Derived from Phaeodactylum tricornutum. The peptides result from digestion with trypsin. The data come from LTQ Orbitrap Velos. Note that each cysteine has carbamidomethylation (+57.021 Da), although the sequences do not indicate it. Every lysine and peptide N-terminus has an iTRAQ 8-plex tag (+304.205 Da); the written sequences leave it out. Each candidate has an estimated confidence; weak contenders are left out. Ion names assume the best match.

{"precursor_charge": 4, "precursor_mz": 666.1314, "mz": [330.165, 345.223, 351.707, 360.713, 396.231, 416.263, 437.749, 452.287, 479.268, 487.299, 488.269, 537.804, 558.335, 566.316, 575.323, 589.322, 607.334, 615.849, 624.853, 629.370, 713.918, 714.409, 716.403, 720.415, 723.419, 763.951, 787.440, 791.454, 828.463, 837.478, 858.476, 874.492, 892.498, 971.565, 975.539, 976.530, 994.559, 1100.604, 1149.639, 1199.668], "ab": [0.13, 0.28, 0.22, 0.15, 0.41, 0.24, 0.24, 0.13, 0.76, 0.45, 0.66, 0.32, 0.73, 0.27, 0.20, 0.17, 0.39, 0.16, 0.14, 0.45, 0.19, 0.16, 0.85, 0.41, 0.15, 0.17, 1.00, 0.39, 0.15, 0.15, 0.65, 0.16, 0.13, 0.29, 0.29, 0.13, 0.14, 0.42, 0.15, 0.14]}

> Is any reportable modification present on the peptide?
Modifications to report: none.

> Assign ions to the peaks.
* 345.223 = y3
* 416.263 = y4
* 487.299 = y5
* 558.335 = y6
* 629.370 = y7
* 716.403 = y8
* 787.440 = y9
* 858.476 = y10
* 971.565 = y11
* 1100.604 = y12
* 1199.668 = y13
* 607.334 = b4
* 720.415 = b5
* 791.454 = b6
* 892.498 = b7
* 1149.639 = b10
* 589.322 = b4-H2O
* 874.492 = b7-H2O
* 975.539 = b8-H2O
* 330.165 = int(TVE)

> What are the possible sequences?
SGASLATTVGVLTVELAASAAAAGLR
Probability: 0.99

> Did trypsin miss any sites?
It has none.

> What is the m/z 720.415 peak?
Assignment for m/z 720.415: b5, i.e. the first 5 residues (SGASL), charge 1+.